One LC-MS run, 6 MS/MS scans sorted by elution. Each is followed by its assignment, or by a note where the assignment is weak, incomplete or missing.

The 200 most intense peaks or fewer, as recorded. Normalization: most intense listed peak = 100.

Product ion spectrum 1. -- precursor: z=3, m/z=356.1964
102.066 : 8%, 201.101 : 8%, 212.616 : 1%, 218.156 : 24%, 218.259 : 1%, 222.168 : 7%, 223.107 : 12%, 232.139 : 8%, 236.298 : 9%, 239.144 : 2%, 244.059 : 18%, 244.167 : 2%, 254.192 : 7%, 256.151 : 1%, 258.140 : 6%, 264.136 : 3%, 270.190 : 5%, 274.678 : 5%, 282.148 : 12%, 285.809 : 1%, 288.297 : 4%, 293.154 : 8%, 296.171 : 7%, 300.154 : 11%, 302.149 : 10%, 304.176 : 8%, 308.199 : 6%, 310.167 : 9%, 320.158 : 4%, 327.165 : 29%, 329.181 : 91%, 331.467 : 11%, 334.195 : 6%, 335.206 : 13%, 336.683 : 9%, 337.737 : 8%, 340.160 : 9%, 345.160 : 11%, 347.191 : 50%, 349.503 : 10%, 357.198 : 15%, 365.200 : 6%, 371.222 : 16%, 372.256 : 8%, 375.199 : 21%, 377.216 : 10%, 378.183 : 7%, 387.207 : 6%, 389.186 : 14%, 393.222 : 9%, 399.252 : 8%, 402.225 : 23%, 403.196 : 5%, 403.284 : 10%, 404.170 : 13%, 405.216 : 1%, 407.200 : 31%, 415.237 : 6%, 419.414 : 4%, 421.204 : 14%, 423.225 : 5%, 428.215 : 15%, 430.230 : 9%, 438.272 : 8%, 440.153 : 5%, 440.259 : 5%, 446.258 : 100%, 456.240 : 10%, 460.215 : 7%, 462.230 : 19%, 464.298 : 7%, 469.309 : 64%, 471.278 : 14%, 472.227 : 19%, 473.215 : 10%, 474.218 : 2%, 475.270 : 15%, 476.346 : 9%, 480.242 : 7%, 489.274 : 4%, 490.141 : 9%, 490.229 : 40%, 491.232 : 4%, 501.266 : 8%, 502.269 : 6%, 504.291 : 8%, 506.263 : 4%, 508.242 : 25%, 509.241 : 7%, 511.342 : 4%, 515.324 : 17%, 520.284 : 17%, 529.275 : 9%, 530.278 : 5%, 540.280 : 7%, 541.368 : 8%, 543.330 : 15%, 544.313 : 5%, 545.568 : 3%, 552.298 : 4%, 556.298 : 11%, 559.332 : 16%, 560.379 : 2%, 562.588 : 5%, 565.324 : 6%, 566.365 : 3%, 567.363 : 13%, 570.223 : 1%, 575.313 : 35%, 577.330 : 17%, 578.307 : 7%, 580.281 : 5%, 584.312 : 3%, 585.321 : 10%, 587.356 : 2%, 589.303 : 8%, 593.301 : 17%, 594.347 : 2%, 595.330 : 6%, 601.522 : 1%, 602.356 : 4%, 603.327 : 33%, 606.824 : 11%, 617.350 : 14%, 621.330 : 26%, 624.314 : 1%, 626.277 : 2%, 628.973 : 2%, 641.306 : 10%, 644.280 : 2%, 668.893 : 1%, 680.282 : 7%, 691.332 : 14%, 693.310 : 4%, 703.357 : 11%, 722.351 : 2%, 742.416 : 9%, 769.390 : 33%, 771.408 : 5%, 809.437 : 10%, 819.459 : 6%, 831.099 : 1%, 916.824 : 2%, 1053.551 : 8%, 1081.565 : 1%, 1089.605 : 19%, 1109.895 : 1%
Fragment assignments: y3 at 347.191, y4 at 446.258, y5 at 559.332, y7 at 809.437, y7++ at 405.216, b2 at 258.140, b3 at 421.204, b4 at 508.242, b5 at 621.330, y3-H2O at 329.181, b3-H2O at 403.196, b4-H2O at 490.229, b6-NH3 at 703.357, a4 at 480.242, int VEA at 300.154, b4-H2O iso1 at 491.232, b4 iso1 at 509.241
Rank 1: EKYSLVEAK 99%
Calculated monoisotopic mass: 1065.5706 Da

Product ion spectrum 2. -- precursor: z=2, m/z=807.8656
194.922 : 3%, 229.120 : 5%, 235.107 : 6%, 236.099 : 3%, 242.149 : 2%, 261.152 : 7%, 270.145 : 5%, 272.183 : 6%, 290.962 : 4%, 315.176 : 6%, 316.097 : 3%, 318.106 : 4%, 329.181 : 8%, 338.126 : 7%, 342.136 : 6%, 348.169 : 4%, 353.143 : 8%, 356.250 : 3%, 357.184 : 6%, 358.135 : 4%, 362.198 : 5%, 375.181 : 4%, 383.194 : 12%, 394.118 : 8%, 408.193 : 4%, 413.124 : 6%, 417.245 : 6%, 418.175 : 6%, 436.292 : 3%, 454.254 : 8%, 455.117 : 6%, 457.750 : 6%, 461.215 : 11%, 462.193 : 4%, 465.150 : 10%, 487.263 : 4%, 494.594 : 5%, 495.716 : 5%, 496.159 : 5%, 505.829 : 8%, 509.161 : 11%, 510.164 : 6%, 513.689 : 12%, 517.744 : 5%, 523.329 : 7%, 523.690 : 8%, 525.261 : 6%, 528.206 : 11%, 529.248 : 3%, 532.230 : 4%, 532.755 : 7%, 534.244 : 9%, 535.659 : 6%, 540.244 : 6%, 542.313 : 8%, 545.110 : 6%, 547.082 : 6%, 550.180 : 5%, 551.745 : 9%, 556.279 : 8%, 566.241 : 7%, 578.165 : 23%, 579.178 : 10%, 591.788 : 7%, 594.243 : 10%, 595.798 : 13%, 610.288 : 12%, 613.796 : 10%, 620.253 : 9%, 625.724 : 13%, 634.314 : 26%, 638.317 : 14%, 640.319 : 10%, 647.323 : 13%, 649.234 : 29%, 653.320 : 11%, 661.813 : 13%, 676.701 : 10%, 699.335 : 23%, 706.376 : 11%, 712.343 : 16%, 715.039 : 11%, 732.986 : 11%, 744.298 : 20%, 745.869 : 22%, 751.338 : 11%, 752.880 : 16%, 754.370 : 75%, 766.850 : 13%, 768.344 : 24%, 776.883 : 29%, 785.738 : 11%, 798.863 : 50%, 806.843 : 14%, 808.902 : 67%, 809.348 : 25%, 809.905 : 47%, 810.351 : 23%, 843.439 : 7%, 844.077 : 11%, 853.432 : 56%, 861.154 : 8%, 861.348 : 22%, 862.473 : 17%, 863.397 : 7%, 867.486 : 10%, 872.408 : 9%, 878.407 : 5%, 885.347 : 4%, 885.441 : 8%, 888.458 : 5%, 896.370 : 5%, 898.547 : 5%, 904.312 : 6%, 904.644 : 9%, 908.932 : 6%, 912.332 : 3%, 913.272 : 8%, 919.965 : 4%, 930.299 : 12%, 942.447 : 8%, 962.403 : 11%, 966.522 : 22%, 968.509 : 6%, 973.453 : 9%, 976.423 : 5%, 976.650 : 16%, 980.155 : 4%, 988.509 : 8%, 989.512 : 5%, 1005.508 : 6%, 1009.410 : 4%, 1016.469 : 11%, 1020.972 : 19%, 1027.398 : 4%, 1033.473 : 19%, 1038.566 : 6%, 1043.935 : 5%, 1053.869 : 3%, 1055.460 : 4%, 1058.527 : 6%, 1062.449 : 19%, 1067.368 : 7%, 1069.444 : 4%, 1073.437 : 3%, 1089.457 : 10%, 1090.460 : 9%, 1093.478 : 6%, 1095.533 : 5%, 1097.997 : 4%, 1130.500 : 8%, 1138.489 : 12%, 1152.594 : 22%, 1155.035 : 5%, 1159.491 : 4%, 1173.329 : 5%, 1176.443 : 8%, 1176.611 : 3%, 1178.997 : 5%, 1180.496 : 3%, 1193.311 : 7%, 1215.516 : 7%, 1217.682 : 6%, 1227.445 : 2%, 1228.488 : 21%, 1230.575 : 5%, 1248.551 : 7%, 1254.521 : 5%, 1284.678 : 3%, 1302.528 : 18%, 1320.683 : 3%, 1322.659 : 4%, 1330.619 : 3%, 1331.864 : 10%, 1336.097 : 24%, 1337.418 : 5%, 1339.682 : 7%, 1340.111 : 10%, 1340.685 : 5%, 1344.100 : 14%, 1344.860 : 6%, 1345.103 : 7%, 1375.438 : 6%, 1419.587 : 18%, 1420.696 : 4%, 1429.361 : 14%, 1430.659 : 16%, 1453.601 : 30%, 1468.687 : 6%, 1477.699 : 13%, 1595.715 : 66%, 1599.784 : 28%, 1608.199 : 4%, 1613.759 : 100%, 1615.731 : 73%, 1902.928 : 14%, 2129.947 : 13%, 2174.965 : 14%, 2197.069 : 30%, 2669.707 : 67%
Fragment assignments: y3 at 362.198, y4 at 525.261, y5 at 653.320, y6 at 754.370, y7 at 853.432, y8 at 966.522, y10 at 1152.594, b5 at 578.165, b8 at 861.348, b9 at 962.403, b3-H2O at 316.097, b7-H2O at 744.298, b10-NH3 at 1073.437, a5 at 550.180, prec-H2O++ at 798.863
Rank 1: M(ox)EGEDALVTQYQSK 90%
Calculated monoisotopic mass: 1613.7243 Da

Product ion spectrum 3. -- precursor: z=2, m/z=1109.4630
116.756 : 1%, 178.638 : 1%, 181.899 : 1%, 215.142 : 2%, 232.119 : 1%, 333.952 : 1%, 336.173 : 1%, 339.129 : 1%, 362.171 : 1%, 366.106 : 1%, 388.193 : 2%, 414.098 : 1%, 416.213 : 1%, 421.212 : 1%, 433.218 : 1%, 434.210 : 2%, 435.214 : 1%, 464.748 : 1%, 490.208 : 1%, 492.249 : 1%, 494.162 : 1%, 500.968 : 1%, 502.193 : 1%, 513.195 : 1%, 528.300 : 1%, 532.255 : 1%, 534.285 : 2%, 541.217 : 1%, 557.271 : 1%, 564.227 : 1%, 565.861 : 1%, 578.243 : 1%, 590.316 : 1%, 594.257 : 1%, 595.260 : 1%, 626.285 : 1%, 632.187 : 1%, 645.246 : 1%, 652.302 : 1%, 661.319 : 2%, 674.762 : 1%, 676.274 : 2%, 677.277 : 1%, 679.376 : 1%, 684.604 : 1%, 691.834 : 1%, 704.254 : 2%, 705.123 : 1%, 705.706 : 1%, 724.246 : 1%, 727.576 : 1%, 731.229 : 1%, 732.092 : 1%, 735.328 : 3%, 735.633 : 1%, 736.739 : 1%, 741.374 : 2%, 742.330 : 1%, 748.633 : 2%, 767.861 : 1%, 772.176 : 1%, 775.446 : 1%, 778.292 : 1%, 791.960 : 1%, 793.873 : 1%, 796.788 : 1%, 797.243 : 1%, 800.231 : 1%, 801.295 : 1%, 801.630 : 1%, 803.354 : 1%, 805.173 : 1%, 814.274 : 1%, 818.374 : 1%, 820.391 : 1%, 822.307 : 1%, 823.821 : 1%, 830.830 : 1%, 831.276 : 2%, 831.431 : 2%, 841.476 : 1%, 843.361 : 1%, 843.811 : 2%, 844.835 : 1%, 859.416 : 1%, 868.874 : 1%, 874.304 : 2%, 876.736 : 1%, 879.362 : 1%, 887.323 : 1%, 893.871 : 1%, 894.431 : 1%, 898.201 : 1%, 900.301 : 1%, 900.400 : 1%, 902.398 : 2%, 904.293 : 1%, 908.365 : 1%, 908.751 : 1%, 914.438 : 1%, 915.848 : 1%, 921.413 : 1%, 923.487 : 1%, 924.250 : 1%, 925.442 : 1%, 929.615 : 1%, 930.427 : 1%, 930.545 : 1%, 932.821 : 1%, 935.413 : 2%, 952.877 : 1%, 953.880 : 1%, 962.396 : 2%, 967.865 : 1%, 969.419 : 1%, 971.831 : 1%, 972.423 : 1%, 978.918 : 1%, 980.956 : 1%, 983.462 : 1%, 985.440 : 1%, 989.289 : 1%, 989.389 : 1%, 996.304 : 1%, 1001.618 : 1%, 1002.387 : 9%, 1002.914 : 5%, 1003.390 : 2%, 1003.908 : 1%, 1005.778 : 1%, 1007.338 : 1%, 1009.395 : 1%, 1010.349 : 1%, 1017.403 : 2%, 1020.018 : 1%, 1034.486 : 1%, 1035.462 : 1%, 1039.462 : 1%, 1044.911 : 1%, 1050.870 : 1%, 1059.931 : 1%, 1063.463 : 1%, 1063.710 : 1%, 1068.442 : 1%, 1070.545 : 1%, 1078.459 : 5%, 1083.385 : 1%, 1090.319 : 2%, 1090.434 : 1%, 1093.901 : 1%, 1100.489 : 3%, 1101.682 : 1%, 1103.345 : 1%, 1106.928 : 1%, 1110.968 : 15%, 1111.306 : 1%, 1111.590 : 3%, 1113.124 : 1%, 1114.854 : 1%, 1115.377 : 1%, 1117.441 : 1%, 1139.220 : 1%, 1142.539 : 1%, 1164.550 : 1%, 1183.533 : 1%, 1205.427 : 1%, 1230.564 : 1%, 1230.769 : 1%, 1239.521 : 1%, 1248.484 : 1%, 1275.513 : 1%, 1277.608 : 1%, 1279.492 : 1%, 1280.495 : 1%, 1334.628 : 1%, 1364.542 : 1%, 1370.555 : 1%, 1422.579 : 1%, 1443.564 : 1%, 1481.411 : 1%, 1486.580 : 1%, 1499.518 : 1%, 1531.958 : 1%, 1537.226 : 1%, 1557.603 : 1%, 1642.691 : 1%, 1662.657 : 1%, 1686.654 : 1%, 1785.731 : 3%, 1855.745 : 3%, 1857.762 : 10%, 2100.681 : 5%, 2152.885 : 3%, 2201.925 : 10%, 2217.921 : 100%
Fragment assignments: y2 at 215.142, y3 at 362.171, y6 at 661.319, y9 at 1068.442, b5 at 564.227, b7 at 822.307, b11 at 1279.492, b13 at 1557.603, b14 at 1686.654, b14++ at 843.811, b15 at 1785.731, b17++ at 1002.387, y8-H2O at 921.413, b9-H2O at 1017.403, b11 iso1 at 1280.495
Rank 1: ATFDEEEGRDEYDEVAM(ox)PV 60%; something else 40%

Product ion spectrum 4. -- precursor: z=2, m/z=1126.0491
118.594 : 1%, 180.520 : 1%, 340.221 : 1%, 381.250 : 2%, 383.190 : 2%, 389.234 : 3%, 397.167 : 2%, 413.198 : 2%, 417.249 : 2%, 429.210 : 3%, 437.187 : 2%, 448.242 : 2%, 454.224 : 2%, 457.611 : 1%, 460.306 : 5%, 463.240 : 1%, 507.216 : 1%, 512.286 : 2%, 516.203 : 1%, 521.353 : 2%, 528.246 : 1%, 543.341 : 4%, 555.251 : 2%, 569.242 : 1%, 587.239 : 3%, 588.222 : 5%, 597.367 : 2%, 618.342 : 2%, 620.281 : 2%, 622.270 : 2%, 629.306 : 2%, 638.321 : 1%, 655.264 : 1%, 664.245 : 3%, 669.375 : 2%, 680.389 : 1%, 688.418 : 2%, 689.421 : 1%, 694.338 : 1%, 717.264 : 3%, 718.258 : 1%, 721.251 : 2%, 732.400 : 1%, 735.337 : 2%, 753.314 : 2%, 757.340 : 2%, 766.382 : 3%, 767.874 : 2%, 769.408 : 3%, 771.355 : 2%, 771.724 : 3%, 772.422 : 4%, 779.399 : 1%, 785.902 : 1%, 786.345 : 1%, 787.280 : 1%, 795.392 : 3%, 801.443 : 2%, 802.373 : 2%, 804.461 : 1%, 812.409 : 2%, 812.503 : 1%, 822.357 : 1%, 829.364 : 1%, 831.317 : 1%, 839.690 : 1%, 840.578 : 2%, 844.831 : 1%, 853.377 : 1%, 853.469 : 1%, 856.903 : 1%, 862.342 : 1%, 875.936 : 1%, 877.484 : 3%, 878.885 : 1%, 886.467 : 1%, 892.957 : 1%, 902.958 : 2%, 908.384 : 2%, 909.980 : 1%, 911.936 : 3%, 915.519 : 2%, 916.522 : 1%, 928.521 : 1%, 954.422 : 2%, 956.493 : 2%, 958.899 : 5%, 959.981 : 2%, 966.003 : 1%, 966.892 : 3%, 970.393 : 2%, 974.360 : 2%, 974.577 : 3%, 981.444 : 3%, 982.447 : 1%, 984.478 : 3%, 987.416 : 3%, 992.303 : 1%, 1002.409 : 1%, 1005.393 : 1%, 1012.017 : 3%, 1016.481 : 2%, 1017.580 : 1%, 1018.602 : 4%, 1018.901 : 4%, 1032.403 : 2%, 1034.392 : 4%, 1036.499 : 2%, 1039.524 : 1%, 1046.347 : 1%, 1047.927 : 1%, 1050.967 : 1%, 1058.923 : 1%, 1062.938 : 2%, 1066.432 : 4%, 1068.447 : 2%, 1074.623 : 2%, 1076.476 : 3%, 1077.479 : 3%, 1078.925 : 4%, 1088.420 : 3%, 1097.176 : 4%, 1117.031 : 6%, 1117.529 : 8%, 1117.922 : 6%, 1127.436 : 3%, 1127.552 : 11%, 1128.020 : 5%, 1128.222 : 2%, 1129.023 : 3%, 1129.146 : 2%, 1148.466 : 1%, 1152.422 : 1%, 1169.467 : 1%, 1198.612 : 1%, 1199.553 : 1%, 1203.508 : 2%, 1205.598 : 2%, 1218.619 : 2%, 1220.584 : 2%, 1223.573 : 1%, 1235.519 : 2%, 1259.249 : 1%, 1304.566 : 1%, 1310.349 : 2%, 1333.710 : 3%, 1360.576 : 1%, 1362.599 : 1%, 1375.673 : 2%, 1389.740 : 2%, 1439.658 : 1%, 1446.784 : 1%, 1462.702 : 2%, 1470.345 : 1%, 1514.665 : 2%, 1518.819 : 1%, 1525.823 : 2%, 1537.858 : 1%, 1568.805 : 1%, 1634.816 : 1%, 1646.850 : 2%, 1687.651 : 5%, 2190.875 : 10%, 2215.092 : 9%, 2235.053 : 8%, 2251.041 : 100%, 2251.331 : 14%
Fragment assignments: y4 at 460.306, y6 at 688.418, y9 at 1017.580, y13 at 1389.740, y14 at 1446.784, y16 at 1646.850, y18++ at 902.958, y19++ at 959.981, b10 at 862.342, b12 at 1034.392, b6-H2O at 516.203, b7-H2O at 587.239, b7-NH3 at 588.222, b8-NH3 at 717.264, prec-H2O++ at 1117.031, y6 iso1 at 689.421, prec-H2O++ iso1 at 1117.529
Rank 1: SASSNSAEAGGDTVTLDDILSLK 90%
Calculated monoisotopic mass: 2250.0863 Da

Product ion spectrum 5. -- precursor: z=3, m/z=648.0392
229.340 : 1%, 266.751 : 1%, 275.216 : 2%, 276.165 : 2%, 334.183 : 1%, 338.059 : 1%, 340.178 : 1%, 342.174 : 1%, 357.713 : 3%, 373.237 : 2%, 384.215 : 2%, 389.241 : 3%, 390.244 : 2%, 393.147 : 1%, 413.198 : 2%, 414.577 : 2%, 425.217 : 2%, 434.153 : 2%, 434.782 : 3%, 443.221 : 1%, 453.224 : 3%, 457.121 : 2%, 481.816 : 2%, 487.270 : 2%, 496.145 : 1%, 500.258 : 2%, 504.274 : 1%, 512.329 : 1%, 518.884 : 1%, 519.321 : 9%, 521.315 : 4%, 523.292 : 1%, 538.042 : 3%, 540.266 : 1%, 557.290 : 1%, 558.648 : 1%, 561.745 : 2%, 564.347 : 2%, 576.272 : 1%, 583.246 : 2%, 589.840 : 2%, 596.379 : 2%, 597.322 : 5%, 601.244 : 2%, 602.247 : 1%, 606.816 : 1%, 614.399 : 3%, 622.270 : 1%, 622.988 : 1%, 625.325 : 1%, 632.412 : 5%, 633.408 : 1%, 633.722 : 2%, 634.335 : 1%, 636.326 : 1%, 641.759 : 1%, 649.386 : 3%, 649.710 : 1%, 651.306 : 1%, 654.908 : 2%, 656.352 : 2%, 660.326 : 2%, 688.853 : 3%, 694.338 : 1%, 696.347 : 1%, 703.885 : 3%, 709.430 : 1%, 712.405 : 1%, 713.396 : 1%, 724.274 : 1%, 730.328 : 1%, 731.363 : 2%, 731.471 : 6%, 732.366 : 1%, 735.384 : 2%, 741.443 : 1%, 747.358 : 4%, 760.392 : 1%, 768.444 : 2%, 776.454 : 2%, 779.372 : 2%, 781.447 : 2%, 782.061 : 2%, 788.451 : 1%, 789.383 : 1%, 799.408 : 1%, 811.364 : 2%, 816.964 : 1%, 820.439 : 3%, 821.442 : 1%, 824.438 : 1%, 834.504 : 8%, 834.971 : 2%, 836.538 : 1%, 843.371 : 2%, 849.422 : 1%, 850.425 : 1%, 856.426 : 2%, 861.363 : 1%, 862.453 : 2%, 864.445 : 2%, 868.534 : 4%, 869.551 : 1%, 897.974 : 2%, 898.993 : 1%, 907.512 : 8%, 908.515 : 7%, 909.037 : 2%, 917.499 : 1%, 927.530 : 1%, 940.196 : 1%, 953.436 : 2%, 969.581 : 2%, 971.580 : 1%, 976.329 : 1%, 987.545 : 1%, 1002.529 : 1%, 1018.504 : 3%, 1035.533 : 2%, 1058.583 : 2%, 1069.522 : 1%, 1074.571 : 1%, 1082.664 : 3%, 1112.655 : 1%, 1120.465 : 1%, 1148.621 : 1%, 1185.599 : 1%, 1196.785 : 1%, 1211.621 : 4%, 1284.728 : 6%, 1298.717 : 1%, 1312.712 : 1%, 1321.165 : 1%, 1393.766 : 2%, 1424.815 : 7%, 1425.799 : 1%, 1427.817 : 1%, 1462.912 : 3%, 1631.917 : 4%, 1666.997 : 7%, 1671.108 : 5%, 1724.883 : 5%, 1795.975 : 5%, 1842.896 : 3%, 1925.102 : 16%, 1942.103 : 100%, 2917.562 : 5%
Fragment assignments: y4 at 519.321, y5 at 632.412, y6 at 731.471, y7 at 868.534, y7++ at 434.782, y8 at 969.581, y9 at 1082.664, y13++ at 776.454, y15++ at 907.512, b2 at 276.165, b4 at 504.274, b6 at 747.358, b8++ at 487.270, b9 at 1074.571, b10 at 1211.621, b12++ at 712.405, b15 at 1795.975, y15-NH3++ at 898.993, b6-NH3 at 730.328, b10-H2O++ at 597.322, b12-NH3++ at 703.885, prec at 1942.103
Rank 1: KFDLDQLITHVLPFKK 99%
Calculated monoisotopic mass: 1941.1088 Da

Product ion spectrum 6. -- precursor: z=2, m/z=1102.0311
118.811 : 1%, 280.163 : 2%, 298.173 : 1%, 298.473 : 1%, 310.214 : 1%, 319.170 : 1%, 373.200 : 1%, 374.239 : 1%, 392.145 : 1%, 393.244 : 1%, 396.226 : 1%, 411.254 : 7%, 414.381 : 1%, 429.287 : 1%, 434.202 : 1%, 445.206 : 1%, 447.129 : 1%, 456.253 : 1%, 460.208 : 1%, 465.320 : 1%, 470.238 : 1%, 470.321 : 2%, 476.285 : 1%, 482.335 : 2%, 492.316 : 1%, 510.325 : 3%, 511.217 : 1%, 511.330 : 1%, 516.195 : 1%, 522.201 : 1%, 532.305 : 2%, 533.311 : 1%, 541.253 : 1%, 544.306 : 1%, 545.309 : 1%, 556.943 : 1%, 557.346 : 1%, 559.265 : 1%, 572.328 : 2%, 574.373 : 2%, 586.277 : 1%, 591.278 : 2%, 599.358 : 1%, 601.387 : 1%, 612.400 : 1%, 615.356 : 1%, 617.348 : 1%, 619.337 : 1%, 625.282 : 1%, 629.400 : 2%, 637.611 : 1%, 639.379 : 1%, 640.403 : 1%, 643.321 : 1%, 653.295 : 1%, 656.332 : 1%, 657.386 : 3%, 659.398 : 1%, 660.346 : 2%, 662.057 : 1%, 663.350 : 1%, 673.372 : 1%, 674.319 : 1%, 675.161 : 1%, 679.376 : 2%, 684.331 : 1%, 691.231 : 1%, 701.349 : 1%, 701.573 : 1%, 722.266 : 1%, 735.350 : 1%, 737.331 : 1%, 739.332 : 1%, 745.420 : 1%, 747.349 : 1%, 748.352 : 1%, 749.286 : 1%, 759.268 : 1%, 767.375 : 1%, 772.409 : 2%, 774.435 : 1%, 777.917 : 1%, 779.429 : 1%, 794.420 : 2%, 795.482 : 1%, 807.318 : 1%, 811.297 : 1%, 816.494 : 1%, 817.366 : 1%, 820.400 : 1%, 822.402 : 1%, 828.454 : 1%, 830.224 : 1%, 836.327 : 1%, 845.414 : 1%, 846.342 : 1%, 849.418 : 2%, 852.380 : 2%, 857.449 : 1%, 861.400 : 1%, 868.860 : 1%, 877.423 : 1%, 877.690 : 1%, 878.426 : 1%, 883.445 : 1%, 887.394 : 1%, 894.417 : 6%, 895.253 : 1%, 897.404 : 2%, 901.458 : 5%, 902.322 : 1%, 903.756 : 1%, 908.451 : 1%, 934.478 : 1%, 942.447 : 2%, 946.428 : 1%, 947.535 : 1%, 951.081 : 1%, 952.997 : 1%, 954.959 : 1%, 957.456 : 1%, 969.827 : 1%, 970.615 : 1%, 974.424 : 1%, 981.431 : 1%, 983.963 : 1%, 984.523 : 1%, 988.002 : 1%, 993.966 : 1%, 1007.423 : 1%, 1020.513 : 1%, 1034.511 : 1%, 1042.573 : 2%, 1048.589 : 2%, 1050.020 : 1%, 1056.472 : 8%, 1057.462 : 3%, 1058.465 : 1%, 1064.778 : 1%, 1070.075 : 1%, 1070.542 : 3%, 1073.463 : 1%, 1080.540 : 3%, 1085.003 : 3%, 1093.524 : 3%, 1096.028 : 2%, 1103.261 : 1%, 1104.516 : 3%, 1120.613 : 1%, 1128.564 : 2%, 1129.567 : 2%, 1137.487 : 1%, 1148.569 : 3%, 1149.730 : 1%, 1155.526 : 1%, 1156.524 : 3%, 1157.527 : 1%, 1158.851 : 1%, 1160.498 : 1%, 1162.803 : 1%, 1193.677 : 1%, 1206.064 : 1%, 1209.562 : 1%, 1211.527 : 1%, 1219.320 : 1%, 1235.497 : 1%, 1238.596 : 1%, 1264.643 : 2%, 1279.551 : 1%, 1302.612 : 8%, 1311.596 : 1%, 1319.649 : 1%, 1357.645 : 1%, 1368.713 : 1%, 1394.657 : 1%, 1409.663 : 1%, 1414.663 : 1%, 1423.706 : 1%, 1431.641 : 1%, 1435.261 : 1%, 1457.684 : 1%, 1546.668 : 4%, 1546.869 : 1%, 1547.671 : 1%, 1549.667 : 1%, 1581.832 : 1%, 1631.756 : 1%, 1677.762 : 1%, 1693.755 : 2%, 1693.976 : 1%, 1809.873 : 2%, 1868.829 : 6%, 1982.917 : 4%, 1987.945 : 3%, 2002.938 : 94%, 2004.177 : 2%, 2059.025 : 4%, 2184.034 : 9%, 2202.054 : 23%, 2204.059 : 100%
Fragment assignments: y4 at 374.239, y6 at 532.305, y7 at 679.376, y8 at 794.420, y10 at 1056.472, y11 at 1155.526, y12 at 1302.612, y13 at 1431.641, y14 at 1546.668, y15 at 1693.755, y18 at 2002.938, b3 at 298.173, b4 at 411.254, b5 at 510.325, b6 at 657.386, b7 at 772.409, b8 at 901.458, b12 at 1409.663, y12-CH4SO at 1238.596, y19-NH3++ at 1050.020, b3-H2O at 280.163, b4-H2O at 393.244, b5-H2O at 492.316, b6-H2O at 639.379, b8-H2O at 883.445, b17-H2O at 1868.829, a6 at 629.400, prec-NH3++ at 1093.524, int FDE at 392.145, int PIVFDE at 701.349, b5 iso1 at 511.330, y6 iso1 at 533.311, y14 iso1 at 1547.671
Rank 1: SLPIVFDEFVDM(ox)DFGTGAVK 99%
Calculated monoisotopic mass: 2202.0555 Da

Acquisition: Species sampled: Homo sapiens. Biopsies lysed in HEN buffer with NBF-Cl; persulfidated proteins enriched (dimedone-based switch) or total proteome after methanol/chloroform precipitation; trypsin digestion, HLB desalting; nanoLC C18 gradient, timsTOF Pro 2 PASEF DDA; PEAKS Online. Conditions of this sample: material: esophageal biopsy. The peptides come from proteins digested with trypsin. Mass spectrometer: timsTOF Pro 2.